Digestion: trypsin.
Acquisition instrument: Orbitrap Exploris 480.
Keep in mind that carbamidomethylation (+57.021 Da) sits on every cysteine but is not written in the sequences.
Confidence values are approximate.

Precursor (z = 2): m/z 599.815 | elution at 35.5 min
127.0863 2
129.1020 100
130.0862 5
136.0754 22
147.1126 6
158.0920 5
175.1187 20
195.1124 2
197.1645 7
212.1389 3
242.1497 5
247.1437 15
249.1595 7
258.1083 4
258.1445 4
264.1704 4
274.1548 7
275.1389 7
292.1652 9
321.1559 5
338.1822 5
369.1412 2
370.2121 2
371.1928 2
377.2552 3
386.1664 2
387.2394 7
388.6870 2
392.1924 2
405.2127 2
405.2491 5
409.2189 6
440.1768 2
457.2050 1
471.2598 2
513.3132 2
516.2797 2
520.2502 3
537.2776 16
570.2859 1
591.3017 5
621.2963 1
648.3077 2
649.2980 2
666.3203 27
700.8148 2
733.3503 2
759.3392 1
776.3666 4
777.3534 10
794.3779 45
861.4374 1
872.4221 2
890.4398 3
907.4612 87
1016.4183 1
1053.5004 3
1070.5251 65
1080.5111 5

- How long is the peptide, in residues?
  Its length is 9 residues.

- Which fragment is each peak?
  175.1187 -> y1 +R | 338.1822 -> y2 +Y | 409.2189 -> y3 +A | 537.2776 -> y4 +Q | 666.3203 -> y5 +E | 794.3779 -> y6 +Q | 907.4612 -> y7 +L | 1070.5251 -> y8 +Y | 292.1652 -> b2 +KY | 405.2491 -> b3 +L | 861.4374 -> b7 | 158.0920 -> y1-NH3 | 321.1559 -> y2-NH3 | 392.1924 -> y3-NH3 | 520.2502 -> y4-NH3 | 648.3077 -> y5-H2O | 649.2980 -> y5-NH3 | 776.3666 -> y6-H2O | 777.3534 -> y6-NH3 | 388.6870 -> y6-H2O^2 | 890.4398 -> y7-NH3 | 1053.5004 -> y8-NH3 | 274.1548 -> b2-H2O | 275.1389 -> b2-NH3 | 387.2394 -> b3-H2O | 516.2797 -> b4-NH3 | 264.1704 -> a2 | 377.2552 -> a3 | 591.3017 -> prec-NH3^2 | 242.1497 -> internal LQ | 258.1083 -> internal QE | 371.1928 -> internal LQE | 386.1664 -> internal QEQ | 405.2127 -> internal YLQ | 457.2050 -> internal QEQA | 136.0754 -> imm(Y)

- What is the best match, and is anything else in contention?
  * KYLQEQAYR: very strong